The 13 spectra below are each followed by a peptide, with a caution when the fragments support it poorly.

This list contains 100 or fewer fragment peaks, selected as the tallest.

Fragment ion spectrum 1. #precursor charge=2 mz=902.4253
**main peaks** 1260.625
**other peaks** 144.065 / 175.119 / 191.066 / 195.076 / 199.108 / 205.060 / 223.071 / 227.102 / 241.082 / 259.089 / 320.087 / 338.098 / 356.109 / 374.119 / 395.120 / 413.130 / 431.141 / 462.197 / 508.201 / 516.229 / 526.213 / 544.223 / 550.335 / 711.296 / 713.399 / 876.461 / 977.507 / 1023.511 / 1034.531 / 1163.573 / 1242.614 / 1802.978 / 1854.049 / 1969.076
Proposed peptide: EEDVKHILEM(ox)DSQSK (confidence 0.60) / other (confidence 0.40)
Identified fragments: b2-H2O (241.082); b2 (259.089); b3-H2O (356.109); b3 (374.119); y6 (711.296)

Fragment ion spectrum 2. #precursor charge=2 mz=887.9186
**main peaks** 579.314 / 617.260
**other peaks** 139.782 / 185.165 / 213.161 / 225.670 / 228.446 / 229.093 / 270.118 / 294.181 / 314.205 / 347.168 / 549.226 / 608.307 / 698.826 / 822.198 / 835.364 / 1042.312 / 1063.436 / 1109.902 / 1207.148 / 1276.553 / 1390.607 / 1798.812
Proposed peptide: IVTANGGVNNANTSDD(cam)R (confidence 0.70) / other (confidence 0.30)
Identified fragments: a2 (185.165); b2 (213.161); internal NGG (229.093); b3 (314.205); y2 (347.168); y4 (549.226); y7 (835.364); y9 (1063.436); y12 (1276.553); y13 (1390.607)

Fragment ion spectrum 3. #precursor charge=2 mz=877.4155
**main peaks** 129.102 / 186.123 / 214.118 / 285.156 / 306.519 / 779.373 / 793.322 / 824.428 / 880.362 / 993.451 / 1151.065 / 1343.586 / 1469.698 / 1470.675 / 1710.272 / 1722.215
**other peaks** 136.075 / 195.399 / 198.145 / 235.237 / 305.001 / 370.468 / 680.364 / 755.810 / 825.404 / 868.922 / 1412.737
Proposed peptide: NVAFTDILSD(cam)GSSENK (confidence 0.20) / NVAFTDILSDGSSE(cam)NK (confidence 0.15) / other (confidence 0.65)
Identified fragments (first sequence): y1-H2O (129.102); a2 (186.123); b2 (214.118); b3 (285.156); y7 (793.322); y8 (880.362); y9 (993.451); y13 (1469.698)

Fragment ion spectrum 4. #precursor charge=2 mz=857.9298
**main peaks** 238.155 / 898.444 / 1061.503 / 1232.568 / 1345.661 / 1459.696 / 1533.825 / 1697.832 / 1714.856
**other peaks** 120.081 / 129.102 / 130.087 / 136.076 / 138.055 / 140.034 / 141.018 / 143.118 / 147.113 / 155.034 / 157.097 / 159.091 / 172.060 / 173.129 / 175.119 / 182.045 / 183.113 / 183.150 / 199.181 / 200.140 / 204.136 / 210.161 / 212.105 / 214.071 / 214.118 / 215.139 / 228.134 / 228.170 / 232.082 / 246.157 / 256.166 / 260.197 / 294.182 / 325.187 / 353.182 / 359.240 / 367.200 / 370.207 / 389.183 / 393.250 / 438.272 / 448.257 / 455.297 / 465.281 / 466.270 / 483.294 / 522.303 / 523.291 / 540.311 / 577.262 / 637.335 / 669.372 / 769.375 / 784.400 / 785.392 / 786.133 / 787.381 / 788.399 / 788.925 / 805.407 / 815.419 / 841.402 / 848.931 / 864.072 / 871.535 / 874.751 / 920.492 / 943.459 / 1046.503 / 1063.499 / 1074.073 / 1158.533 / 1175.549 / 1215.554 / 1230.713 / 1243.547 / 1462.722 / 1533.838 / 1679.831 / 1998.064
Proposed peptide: (fo)-KVNLGNYNDFYIAR (confidence 0.80) / K(fo)VNLGNYNDFYIAR (confidence 0.05)
Organism: Flavobacterium johnsoniae
Identified fragments (first sequence): immonium F (120.081); a1 (129.102); immonium Y (136.076); b1 (157.097); y1 (175.119); internal NL-CO (200.140); internal VN (214.118); internal NL (228.134); a2 (228.170); b2-H2O (238.155); y2 (246.157); b2 (256.166); b3-NH3 (353.182); y3 (359.240); b3 (370.207); a4 (455.297); b4-H2O (465.281); b4-NH3 (466.270); b4 (483.294); y4 (522.303); b5-NH3 (523.291); b5 (540.311); b6-NH3 (637.335); y5 (669.372); y6 (784.400); prec-H2O++ (848.931); y7 (898.444); y8 (1061.503); y9-NH3 (1158.533); y9 (1175.549); y10-NH3 (1215.554); y10 (1232.568); y11 (1345.661); y12 (1459.696); prec (1714.856)

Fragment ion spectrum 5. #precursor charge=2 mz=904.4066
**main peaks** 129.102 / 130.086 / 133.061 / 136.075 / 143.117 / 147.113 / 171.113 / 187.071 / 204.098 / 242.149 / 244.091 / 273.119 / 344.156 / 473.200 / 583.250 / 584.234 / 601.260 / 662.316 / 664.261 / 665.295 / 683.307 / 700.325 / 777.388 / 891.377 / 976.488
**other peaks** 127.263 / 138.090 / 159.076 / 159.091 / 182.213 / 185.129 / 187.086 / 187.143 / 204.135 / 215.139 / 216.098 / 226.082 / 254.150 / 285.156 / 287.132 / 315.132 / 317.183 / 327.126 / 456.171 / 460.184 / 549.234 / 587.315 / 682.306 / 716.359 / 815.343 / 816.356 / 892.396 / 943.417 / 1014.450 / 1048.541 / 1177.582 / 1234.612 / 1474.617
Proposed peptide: GTNAEGAVDQASFDAGIAN (confidence 0.99)
Elemental formula: C74H114N22O31 | Precursor mass error: -1.9 ppm | Bond coverage: 11 of 18 | Organism: Flavobacterium johnsoniae
Identified fragments: y1 (133.061); internal AV-CO (143.117); b2 (159.076); internal AV (171.113); internal IA (185.129); y2-NH3 (187.071); y2 (204.098); internal TN (216.098); internal AGI (242.149); internal DQ (244.091); b3 (273.119); internal NAE (315.132); y3 (317.183); b4-NH3 (327.126); b4 (344.156); b5-NH3 (456.171); b5 (473.200); b7-H2O (583.250); b7-NH3 (584.234); b7 (601.260); b8-NH3 (683.307); b8 (700.325); b10 (943.417); b11 (1014.450); b16-NH3 (1474.617)

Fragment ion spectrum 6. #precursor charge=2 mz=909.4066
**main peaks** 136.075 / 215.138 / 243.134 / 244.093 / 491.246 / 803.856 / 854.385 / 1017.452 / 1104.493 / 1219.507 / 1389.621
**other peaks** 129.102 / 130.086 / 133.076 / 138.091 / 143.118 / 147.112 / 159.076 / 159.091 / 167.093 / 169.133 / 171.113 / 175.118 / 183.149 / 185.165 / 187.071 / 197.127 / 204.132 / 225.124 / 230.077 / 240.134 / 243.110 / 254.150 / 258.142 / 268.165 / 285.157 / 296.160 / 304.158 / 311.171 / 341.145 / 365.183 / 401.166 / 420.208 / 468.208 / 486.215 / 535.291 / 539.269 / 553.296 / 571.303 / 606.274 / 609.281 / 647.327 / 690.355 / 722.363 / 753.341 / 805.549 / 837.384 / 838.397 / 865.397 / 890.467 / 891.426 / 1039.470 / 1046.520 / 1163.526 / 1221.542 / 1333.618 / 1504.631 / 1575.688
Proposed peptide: ELADGIDSYTFDASE(cam)K (confidence 0.65) / other (confidence 0.35)
Identified fragments: y1-H2O (129.102); y1-NH3 (130.086); immonium Y (136.075); internal GI-CO (143.118); y1 (147.112); internal AS (159.076); internal GI (171.113); internal AD (187.071); a2 (215.138); b2-H2O (225.124); b2 (243.134); internal ADG (244.093); b3-H2O (296.160); internal DGID (401.166); y3 (420.208); b5-H2O (468.208); b5 (486.215); y4 (491.246); y5 (606.274); y6 (753.341); y7 (854.385); y8 (1017.452); y9 (1104.493); y10 (1219.507); y12 (1389.621); y13 (1504.631); y14 (1575.688)

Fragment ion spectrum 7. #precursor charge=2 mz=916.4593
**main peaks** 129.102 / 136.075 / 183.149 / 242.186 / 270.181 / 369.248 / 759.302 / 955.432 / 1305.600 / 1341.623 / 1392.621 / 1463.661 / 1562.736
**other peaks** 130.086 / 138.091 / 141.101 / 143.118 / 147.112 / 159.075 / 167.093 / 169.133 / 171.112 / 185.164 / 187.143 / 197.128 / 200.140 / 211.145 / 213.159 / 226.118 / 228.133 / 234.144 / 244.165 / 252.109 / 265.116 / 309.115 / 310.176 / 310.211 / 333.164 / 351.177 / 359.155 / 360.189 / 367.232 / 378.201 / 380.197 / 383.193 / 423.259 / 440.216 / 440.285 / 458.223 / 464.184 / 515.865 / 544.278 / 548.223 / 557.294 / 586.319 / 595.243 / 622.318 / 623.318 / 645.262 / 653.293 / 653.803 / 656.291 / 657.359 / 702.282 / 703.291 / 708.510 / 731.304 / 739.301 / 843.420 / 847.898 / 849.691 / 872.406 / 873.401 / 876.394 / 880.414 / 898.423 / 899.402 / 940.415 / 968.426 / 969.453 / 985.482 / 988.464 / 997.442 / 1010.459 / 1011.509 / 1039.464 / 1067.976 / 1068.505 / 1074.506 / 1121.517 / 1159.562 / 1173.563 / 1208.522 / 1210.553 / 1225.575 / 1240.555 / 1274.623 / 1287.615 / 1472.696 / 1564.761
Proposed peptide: DKDVVTVSNTLDYFSK selected as M+1 (confidence 0.70) / other (confidence 0.30)
Identified fragments: y1-H2O (129.102); y1-NH3 (130.086); immonium Y (136.075); y1 (147.112); b2-H2O (226.118); y2 (234.144); b3 (359.155); b4-H2O (440.216); b4 (458.223); y4 (544.278); b5 (557.294); y9 (1074.506); y11 (1274.623)

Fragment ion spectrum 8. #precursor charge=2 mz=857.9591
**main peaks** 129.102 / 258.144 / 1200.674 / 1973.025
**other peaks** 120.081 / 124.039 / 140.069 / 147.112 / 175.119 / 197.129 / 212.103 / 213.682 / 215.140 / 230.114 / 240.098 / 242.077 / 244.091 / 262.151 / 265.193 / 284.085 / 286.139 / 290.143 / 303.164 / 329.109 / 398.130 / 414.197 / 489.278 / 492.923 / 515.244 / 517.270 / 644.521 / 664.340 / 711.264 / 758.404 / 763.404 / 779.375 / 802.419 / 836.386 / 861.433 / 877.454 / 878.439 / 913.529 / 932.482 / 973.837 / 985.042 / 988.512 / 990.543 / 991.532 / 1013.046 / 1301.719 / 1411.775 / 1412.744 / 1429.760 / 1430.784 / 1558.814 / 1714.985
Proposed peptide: (cam)-VEQTPLLNVFNLDR (confidence 0.80) / VE(cam)QTPLLNVFNLDR (confidence 0.10) / other (confidence 0.10)
Identified fragments (first sequence): immonium F (120.081); a1 (129.102); y1 (175.119); internal QT-H2O (212.103); internal QT (230.114); a2 (258.144); b2 (286.139); y2 (290.143); b3 (414.197); b4 (515.244); y4 (517.270); y5 (664.340); y6 (763.404); y7 (877.454); y8 (990.543); y10 (1200.674); y11 (1301.719); y12-H2O (1411.775); y12-NH3 (1412.744); y12 (1429.760); y13 (1558.814)

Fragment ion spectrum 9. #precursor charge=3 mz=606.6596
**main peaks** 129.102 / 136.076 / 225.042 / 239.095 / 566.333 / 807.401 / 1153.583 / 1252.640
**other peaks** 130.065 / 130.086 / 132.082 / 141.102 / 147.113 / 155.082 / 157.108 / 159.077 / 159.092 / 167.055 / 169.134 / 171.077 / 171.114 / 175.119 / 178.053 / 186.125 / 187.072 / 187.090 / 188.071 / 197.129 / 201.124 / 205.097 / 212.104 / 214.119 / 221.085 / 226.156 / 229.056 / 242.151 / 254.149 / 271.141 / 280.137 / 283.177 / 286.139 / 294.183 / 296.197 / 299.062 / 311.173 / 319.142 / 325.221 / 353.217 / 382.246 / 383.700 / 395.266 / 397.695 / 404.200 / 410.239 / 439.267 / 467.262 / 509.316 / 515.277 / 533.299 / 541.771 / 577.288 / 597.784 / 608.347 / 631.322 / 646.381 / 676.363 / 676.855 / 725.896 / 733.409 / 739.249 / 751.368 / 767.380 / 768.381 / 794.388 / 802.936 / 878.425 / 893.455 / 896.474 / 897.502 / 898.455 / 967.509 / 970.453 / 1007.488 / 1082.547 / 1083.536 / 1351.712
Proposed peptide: (cam)-VGGPVVVADAYSLKEEK (confidence 0.70) / other (confidence 0.30)
Identified fragments: a1 (129.102); y1-NH3 (130.086); immonium Y (136.076); y1 (147.113); internal GP (155.082); internal AD-CO (159.077); internal PV-CO (169.134); internal VA (171.114); a2 (186.125); internal AD (187.072); internal PV (197.129); internal SL (201.124); internal GGP (212.104); b2 (214.119); internal GPV (254.149); b3 (271.141); internal VAD (286.139); internal PVV (296.197); internal GGPV (311.173); internal GPVV (353.217); internal PVVV (395.266); a5 (439.267); b5 (467.262); y4-H2O (515.277); y4 (533.299); y9++ (541.771); b6 (566.333); y10++ (577.288); y5 (646.381); y12++ (676.363); y13++ (725.896); y6 (733.409); y15++ (802.936); y7 (896.474); y8 (967.509); y9 (1082.547); y10 (1153.583); y11 (1252.640); y12 (1351.712)

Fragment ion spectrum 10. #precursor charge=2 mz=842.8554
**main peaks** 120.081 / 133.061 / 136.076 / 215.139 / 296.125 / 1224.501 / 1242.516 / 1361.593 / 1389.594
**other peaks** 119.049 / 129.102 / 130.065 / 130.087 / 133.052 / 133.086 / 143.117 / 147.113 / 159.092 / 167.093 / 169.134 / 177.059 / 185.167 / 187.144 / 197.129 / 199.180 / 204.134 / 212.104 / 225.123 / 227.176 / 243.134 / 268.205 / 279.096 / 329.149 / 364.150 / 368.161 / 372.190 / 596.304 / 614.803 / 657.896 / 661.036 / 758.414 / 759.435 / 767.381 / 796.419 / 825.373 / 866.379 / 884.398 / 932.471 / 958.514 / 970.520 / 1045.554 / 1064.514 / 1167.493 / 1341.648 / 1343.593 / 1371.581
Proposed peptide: ELFANDHGWDGFYN (confidence 0.85) / other (confidence 0.15)
Elemental formula: C78H97N19O24 | Precursor mass error: +0.5 ppm | Bond coverage: 5 of 13 | Organism: Flavobacterium johnsoniae
Identified fragments: immonium F (120.081); y1 (133.061); immonium Y (136.076); immonium W (159.092); a2 (215.139); b2-H2O (225.123); b2 (243.134); y2-NH3 (279.096); y2 (296.125); internal GFY (368.161); b3-H2O (372.190); b8-H2O (866.379); b8 (884.398); b10-H2O (1167.493); b11-H2O (1224.501); b11 (1242.516); a12 (1361.593); b12-H2O (1371.581); b12 (1389.594)

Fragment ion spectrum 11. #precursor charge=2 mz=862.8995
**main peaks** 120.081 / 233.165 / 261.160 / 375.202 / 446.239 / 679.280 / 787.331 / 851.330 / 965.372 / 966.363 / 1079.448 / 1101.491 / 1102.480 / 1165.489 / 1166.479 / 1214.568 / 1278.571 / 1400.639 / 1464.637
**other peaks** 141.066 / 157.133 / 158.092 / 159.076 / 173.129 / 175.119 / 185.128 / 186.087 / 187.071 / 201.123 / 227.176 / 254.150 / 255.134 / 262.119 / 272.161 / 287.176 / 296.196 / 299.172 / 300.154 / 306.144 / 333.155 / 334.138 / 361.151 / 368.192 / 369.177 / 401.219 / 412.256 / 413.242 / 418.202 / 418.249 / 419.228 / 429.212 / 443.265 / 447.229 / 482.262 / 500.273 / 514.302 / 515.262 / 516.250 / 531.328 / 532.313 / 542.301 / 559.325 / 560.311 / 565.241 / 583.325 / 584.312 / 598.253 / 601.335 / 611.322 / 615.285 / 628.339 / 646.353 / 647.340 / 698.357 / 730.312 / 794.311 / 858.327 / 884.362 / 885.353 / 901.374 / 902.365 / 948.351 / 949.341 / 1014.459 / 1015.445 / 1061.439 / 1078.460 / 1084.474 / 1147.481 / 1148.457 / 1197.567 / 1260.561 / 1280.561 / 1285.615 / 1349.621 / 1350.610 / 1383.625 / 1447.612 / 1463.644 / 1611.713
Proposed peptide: IFNAISLN(deam)GDNM(ox)NER (confidence 0.35) / IFN(deam)AISLNGDNM(ox)NER (confidence 0.10) / other (confidence 0.55)
Identified fragments (first sequence): immonium F (120.081); internal AI-CO (157.133); y1-NH3 (158.092); internal IS-CO (173.129); y1 (175.119); internal AI (185.128); internal NA (186.087); internal IS (201.123); a2 (233.165); internal AIS-H2O (254.150); b2 (261.160); internal FN (262.119); internal AIS (272.161); internal NAI (299.172); internal FNA (333.155); b3 (375.202); y3 (418.202); b4-NH3 (429.212); b4 (446.239); a5 (531.328); b5-NH3 (542.301); b5 (559.325); y4 (565.241); y5-CH4SO (615.285); b6-H2O (628.339); b6 (646.353); y5 (679.280); y6-CH4SO (730.312); y7-CH4SO (787.331); y6 (794.311); y7 (851.330); y8-CH4SO (902.365); y8-H2O (948.351); y8-NH3 (949.341); y8 (966.363); y9-CH4SO (1015.445); y9-H2O (1061.439); y9 (1079.448); y10-CH4SO (1102.480); y10-H2O (1148.457); y10 (1166.479); y12 (1350.610); y13-CH4SO (1400.639); y13-NH3 (1447.612); y13 (1464.637); y14 (1611.713)

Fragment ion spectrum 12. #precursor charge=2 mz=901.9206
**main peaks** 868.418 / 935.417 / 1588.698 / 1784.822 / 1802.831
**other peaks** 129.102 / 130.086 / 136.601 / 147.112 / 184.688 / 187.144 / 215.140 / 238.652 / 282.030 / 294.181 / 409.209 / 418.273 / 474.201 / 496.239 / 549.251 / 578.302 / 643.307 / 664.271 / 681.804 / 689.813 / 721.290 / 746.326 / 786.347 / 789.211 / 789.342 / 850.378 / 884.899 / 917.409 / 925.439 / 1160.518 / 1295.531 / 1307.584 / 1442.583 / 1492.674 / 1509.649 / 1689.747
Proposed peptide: LTPEHQGD(cam)PQFSDFK (confidence 0.60) / LTPEH(cam)QGDPQFSDFK (confidence 0.15) / other (confidence 0.25)
Identified fragments (first sequence): y1-H2O (129.102); y1-NH3 (130.086); y1 (147.112); a2 (187.144); b2 (215.140); y2 (294.181); y3 (409.209); y4 (496.239); y9++ (549.251); y5 (643.307); y11++ (681.804); internal PEHQGD(cam) (721.290); y12++ (746.326); y13-NH3++ (786.347); y7 (868.418); b8-H2O (917.409); b8 (935.417); b10 (1160.518); b11 (1307.584); b13 (1509.649); y13 (1588.698); y14 (1689.747); prec (1802.831)

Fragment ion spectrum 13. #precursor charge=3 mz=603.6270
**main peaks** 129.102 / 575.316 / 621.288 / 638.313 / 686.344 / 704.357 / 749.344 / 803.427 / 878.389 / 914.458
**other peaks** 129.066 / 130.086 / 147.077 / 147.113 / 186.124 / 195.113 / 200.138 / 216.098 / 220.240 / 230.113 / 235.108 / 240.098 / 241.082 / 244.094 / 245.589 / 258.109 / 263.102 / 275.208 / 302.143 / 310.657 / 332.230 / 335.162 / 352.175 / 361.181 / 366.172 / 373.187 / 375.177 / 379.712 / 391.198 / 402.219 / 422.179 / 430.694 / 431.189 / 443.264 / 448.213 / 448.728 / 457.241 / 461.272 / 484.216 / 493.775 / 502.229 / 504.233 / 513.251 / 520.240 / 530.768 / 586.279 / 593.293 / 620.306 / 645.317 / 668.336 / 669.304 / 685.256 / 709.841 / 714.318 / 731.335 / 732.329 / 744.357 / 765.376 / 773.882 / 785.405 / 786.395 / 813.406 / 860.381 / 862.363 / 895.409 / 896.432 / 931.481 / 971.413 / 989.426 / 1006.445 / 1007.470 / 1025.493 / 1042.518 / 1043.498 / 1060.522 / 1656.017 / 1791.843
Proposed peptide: (fo)-SFKETQEQVENEGKK (confidence 0.85) / other (confidence 0.15)
Elemental formula: C76H121N21O30 | Precursor mass error: +0.2 ppm | Bond coverage: 13 of 14 | Organism: Flavobacterium johnsoniae
Identified fragments: y1-H2O (129.102); y1-NH3 (130.086); y1 (147.113); internal GK (186.124); internal EN-CO (216.098); internal TQ (230.113); a2 (235.108); internal QE-H2O (240.098); internal EN (244.094); internal QE (258.109); b2 (263.102); y2 (275.208); b5-H2O++ (302.143); y3 (332.230); b6-H2O++ (366.172); b3-H2O (373.187); b6++ (375.177); b3 (391.198); y7++ (402.219); b7-H2O++ (430.694); b7-NH3++ (431.189); y4-H2O (443.264); y8-H2O++ (457.241); y4 (461.272); b4-H2O (502.229); b4 (520.240); y9++ (530.768); y5 (575.316); y10-NH3++ (586.279); a5 (593.293); b5 (621.288); y11++ (645.317); y6-H2O (686.344); y6 (704.357); y12++ (709.841); b6-H2O (731.335); b6 (749.344); y13-NH3++ (765.376); y13++ (773.882); y7-NH3 (786.395); y7 (803.427); b7-H2O (860.381); b7 (878.389); y8-NH3 (914.458); y8 (931.481); b8-NH3 (989.426); b8 (1006.445); y9-H2O (1042.518); y9-NH3 (1043.498); y9 (1060.522)

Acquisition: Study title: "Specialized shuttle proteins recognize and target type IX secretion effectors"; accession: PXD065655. The sample was taken from Flavobacterium johnsoniae. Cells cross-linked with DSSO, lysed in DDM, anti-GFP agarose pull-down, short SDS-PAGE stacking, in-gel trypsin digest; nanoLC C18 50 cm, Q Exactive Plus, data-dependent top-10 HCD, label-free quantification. Peptides were generated by digestion with trypsin. Note that the instrument was Q Exactive Plus. Processing: isotope clusters collapsed and converted to charge 1; other peaks left as measured.